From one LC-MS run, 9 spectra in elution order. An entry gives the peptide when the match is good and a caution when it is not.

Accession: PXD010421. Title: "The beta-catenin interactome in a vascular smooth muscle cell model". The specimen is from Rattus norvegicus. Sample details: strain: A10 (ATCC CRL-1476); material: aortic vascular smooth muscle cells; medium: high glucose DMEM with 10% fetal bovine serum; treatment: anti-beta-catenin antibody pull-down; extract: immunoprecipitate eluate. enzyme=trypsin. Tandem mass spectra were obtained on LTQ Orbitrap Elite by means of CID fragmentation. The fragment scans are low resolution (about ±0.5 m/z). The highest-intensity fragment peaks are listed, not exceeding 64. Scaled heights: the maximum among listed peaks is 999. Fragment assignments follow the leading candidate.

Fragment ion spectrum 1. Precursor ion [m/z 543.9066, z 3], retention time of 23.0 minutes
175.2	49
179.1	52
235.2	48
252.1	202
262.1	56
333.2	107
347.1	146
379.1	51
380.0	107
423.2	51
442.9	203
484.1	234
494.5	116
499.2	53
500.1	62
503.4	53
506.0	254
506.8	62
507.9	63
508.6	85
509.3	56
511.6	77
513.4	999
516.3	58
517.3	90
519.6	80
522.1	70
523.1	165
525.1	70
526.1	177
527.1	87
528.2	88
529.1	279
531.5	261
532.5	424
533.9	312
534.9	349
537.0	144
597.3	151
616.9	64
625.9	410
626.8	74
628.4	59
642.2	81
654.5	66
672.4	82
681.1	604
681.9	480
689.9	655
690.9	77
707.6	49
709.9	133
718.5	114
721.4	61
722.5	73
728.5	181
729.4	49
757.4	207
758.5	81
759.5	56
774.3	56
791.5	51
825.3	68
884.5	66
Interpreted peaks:
175.2,y_1 +R
347.1,y_3 +GD
484.1,y_4 +H
597.3,y_5 +L
757.4,y_6 +C(+57.02)
625.9,y_10++
689.9,y_11++ +Q
506.0,y_12+++ +H
252.1,b_2 +(+57.02)-GH
774.3,b_6
517.3,b_8++ +VC(+57.02)
642.2,b_10++ +LH
728.5,b_12++ +GD
Suggested sequence: (+57.02)-GHQFSC(+57.02)VC(+57.02)LHGDR
Match confidence: weak
Could also be: GH(+57.02)QFSC(+57.02)VC(+57.02)LHGDR, very weak

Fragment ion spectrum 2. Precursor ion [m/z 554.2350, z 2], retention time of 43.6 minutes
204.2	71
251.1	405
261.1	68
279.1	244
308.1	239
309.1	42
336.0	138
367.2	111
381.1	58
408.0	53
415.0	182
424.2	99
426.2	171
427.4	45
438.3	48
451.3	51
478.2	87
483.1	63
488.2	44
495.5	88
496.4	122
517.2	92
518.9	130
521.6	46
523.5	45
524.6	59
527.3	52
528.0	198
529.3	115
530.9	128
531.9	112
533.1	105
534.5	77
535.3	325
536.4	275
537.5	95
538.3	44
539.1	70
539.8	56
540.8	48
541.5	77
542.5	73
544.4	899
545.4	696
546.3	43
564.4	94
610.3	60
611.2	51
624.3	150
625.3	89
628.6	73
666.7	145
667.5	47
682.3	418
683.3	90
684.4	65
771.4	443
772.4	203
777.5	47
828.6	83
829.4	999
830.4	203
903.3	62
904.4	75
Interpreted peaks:
204.2,y_2 +GK
367.2,y_3 +Y
496.4,y_4 +E
682.3,y_5 +E(+57.02)
829.4,y_6 +F
279.1,b_2 +DY
426.2,b_3 +F
904.4,b_6 +E(+57.02)EY
478.2,y_4-H2O
261.1,b_2-H2O
251.1,a_2
683.3,y_5 iso1
830.4,y_6 iso1
Suggested sequence: DYFE(+57.02)EYGK
Match confidence: very weak
Could also be: DYFEE(+57.02)YGK, very weak; DYFEEYGK(+57.02), very weak

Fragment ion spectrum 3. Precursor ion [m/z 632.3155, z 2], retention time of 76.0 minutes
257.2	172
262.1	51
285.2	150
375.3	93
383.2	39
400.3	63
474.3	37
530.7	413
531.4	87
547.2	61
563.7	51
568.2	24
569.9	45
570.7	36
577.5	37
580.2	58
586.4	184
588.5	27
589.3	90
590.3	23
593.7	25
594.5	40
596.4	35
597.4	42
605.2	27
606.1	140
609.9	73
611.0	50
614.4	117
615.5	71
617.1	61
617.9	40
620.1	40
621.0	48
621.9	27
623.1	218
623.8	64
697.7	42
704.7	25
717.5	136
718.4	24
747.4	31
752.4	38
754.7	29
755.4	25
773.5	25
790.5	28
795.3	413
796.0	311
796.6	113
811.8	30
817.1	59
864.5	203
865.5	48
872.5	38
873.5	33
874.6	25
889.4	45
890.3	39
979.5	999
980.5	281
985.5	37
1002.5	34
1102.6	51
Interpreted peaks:
262.1,y_2 +DK
375.3,y_3 +L
474.3,y_4 +V
589.3,y_5 +D
717.5,y_6 +Q
864.5,y_7 +F
979.5,y_8 +D
285.2,b_2 +(+57.02)-NL
400.3,b_3 +D
547.2,b_4 +F
790.5,b_6 +QD
889.4,b_7 +V
1002.5,b_8 +L
383.2,b_3-NH3
872.5,b_7-NH3
985.5,b_8-NH3
257.2,a_2
623.1,precursor-H2O++
590.3,y_5 iso1
718.4,y_6 iso1
865.5,y_7 iso1
980.5,y_8 iso1
Suggested sequence: (+57.02)-NLDFQDVLDK
Match confidence: weak

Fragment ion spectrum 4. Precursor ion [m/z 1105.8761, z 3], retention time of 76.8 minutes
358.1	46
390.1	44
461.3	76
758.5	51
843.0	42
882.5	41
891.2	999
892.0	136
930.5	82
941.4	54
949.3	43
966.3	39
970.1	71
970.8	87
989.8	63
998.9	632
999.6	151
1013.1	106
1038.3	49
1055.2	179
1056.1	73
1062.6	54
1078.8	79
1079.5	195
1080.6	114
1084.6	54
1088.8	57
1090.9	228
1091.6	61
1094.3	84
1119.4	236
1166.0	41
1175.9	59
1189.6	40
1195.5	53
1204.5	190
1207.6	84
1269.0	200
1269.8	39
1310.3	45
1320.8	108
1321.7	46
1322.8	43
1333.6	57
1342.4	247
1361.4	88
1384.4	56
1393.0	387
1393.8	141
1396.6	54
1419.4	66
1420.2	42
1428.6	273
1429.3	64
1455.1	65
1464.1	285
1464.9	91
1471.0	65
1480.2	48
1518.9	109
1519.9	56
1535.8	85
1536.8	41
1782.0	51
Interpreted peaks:
358.1,y_3 +PNK
930.5,y_9
891.2,y_17++
941.4,y_18++ +T
970.1,y_19++ +G
998.9,y_20++ +G
1055.2,y_21++ +I
1090.9,y_22++ +A
1119.4,y_23++ +G
1175.9,y_24++ +I
1204.5,y_25++ +G
1269.0,y_26++ +E
1342.4,y_27++ +M(+15.99)
1393.0,y_28++ +T
1428.6,y_29++ +A
1464.1,y_30++ +A
390.1,b_3 +(+57.02)-FGQ
461.3,b_4 +A
1079.5,b_10
1207.6,b_12 +GA
1320.8,b_13 +I
1535.8,b_16 +GGT
1419.4,y_29-H2O++
1013.1,y_31-H2O+++
949.3,b_9-NH3
1062.6,b_10-NH3
1189.6,b_12-H2O
1518.9,y_31-H2O++ or b_16-NH3
1080.6,b_10 iso1
1321.7,b_13 iso1
1536.8,b_16 iso1
Suggested sequence: (+57.02)-FGQAATM(+15.99)EGIGAIGGTPPAFNRPAPGAEFAPNK
Match confidence: moderate

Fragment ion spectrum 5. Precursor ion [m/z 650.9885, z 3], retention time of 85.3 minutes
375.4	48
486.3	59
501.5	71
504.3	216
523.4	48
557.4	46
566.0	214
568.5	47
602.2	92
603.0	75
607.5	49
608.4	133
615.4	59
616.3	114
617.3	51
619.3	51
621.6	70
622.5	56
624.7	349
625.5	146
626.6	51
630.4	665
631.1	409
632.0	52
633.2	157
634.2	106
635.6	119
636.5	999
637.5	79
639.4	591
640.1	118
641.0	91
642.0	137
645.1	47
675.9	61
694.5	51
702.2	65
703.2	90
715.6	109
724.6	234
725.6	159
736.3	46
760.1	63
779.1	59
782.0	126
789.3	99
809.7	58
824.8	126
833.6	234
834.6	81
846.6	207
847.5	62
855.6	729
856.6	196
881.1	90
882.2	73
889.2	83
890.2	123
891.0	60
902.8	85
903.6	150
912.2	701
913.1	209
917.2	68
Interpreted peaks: nothing assigned
Suggested sequence: none found

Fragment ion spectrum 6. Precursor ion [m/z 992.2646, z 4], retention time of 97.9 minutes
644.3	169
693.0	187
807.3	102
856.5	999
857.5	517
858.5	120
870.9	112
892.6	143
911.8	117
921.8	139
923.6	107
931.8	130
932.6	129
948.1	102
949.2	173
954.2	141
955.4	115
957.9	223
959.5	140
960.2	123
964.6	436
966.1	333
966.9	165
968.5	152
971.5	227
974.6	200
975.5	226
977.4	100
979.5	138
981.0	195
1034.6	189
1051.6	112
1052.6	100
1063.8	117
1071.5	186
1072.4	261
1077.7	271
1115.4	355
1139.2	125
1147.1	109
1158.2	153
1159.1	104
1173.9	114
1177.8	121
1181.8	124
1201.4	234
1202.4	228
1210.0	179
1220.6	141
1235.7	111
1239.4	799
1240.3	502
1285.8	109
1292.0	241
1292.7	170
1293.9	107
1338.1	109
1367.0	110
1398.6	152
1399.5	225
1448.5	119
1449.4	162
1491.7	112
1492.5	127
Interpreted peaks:
644.3,y_6
856.5,y_8 +PD
1071.5,y_10 +SK
1285.8,y_12 +DV
693.0,y_13++ +V
1181.8,y_21++
1338.1,y_24++ +AQI
1051.6,b_8
1292.7,b_10 +LQ
1177.8,b_19++
1292.0,b_21++ +ID
1398.6,b_23++ +VD
1448.5,b_24++ +V
966.1,b_24+++
1491.7,b_12 or b_25++
857.5,y_8 iso1
Suggested sequence: (+57.02)-LHDEEIQELQAQIQEQHVQIDVDVSKPDLTAALR
Match confidence: very weak
Could also be: LH(+57.02)DEEIQELQAQIQEQHVQIDVDVSKPDLTAALR, very weak; LHDEEIQELQAQIQEQH(+57.02)VQIDVDVSKPDLTAALR, very weak; LHDE(+57.02)EIQELQAQIQEQHVQIDVDVSKPDLTAALR, very weak

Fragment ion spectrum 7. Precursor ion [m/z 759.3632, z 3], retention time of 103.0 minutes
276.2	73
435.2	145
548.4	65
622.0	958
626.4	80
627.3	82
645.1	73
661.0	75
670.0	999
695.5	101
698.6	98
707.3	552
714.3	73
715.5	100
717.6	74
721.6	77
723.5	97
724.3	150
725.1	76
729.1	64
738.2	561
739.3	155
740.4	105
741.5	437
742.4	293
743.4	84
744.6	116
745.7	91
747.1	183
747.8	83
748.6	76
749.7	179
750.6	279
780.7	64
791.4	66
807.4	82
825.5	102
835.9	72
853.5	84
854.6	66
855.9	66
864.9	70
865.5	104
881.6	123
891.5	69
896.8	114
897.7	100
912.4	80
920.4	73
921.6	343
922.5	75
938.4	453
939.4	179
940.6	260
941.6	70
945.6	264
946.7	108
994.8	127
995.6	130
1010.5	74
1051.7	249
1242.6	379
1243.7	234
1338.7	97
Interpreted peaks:
435.2,y_3 +FLR
548.4,y_4 +I
695.5,y_5 +F
881.6,y_7 +GE
1010.5,y_8 +E
1338.7,y_11 +PC(+57.02)A
670.0,y_11++
738.2,b_6
825.5,b_7 +S
938.4,b_8 +L
698.6,b_12++
791.4,b_14++ +GE
864.9,b_15++ +F
921.6,b_16++ +I
994.8,b_17++ +F
1051.7,b_18++ +L
920.4,b_8-H2O
855.9,b_15-H2O++
912.4,b_16-H2O++
807.4,y_6-NH3 or b_7-H2O
739.3,b_6 iso1
939.4,b_8 iso1
Suggested sequence: (+57.02)-HDELADSLPC(+57.02)AEGEFIFLR
Match confidence: weak
Could also be: HDELAD(+57.02)SLPC(+57.02)AEGEFIFLR, very weak

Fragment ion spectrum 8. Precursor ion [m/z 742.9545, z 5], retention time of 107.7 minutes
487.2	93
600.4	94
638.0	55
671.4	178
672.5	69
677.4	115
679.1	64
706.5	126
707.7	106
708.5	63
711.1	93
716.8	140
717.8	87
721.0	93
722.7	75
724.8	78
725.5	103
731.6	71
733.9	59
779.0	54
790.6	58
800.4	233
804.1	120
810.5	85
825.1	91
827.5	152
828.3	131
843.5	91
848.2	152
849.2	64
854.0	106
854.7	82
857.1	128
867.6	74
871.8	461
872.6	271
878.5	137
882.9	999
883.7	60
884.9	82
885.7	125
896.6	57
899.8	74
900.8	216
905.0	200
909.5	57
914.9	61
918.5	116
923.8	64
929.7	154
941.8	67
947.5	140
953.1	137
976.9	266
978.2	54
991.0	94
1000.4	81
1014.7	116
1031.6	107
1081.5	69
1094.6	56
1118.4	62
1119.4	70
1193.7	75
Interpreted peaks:
871.8,y_8
810.5,y_23+++
854.7,y_8-NH3
872.6,y_8 iso1
Suggested sequence: LADDVDLEQVANETHGHVGADLAALC(+57.02)SEAALQAIR with a calcium ion in place of two protons (+37.947 Da) (unlocalised)
Match confidence: weak

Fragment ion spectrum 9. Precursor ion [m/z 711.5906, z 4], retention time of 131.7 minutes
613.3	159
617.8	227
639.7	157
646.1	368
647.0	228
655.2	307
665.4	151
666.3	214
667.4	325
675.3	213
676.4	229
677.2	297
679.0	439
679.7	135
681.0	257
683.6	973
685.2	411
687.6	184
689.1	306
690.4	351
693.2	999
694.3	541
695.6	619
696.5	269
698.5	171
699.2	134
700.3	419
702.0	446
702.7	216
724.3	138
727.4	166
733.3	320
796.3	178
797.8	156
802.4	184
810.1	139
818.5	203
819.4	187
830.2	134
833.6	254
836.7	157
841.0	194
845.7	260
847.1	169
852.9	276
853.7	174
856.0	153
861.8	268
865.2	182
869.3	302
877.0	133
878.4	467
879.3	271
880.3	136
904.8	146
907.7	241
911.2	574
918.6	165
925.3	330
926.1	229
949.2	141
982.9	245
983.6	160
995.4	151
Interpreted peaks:
646.1,y_5
733.3,y_6 +S
995.4,y_8 +DF
918.6,y_15++
666.3,b_6
907.7,b_9 +LGA
702.0,b_13++
925.3,b_17++
Suggested sequence: IPVIENLGATLDQFDAIDFSDNEIR plus a calcium ion in place of two protons (+37.947 Da), site not determined
Match confidence: weak